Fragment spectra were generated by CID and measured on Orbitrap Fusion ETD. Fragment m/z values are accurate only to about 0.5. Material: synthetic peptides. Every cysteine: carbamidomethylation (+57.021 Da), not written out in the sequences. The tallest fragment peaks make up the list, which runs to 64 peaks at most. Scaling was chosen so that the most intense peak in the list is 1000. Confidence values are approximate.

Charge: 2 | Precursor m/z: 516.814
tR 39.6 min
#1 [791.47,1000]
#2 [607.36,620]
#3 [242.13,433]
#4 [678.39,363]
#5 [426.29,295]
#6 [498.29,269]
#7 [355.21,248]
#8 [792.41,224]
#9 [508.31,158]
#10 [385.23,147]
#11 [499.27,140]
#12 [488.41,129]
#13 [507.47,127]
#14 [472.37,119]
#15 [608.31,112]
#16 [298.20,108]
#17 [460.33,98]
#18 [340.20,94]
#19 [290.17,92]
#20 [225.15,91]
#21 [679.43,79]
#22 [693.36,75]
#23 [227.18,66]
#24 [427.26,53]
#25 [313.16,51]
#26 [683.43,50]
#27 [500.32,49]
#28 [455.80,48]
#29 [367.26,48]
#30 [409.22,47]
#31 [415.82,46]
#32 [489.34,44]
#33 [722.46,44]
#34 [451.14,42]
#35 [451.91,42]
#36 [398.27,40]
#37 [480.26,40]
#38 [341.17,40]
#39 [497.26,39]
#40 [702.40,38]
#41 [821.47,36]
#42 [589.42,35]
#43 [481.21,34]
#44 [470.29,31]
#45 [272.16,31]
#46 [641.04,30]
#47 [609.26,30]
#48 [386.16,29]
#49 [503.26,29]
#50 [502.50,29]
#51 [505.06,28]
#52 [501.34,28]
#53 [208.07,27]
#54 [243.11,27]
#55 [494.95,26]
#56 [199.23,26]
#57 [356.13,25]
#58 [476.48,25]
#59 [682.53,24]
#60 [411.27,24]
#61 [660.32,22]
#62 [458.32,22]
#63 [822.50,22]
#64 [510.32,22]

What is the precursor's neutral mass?
1031.613 Da, obtained as 2 × (m/z − 1.00728).

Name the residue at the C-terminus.
The residue is alanine (A).

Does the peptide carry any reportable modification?
No, nothing to report.

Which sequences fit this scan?
1. IQLAPAVHLA [confident]

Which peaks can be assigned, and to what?
y3+ at 340.20 | y5+ at 510.32 | y6+ at 607.36 | y7+ at 678.39 | y8+ at 791.47 | y9++ at 460.33 | b2+ at 242.13 | b3+ at 355.21 | b4+ at 426.29 | b7+ at 693.36 | b9++ at 472.37 | b2-NH3+ at 225.15 | b4-NH3+ at 409.22 | a4+ at 398.27 | b3+ iso1 at 356.13 | b4+ iso1 at 427.26 | y6+ iso1 at 608.31 | y7+ iso1 at 679.43 | y8+ iso1 at 792.41